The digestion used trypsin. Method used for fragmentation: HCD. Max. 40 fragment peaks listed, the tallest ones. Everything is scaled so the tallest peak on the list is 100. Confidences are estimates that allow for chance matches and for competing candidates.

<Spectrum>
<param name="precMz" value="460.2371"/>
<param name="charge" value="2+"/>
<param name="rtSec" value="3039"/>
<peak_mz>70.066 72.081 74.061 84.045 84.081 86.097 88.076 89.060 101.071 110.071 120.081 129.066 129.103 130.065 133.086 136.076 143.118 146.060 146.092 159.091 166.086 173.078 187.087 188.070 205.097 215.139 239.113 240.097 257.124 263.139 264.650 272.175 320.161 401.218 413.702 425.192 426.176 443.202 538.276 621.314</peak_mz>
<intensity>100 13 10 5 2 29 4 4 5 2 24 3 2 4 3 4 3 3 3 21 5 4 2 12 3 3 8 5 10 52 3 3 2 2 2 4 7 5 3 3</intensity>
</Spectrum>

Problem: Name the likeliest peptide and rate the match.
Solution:
- QQWITPF - 0.90

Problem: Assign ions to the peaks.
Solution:
imm. P	70.066
y(2)	263.139
imm. L/I	86.097
imm. F	120.081
imm. W	159.091
b(2)	257.124
imm. T	74.061
b(2)-H2O	239.113
b(3)-NH3	426.176
b(2)-NH3	240.097
y(1)	166.086
b(3)	443.202
imm. Q-NH3	84.045
a(1)	101.071
b(3)-H2O	425.192
int IT	215.139
b(4)-H2O	538.276
int WIT	401.218

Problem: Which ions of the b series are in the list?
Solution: b2 and b3.

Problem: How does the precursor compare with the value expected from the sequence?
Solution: Theoretical m/z 460.2373; mass error -0.3 ppm.

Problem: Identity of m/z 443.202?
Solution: You are looking at b(3) at m/z 443.202, which corresponds to the first 3 residues (QQW), charge 1+.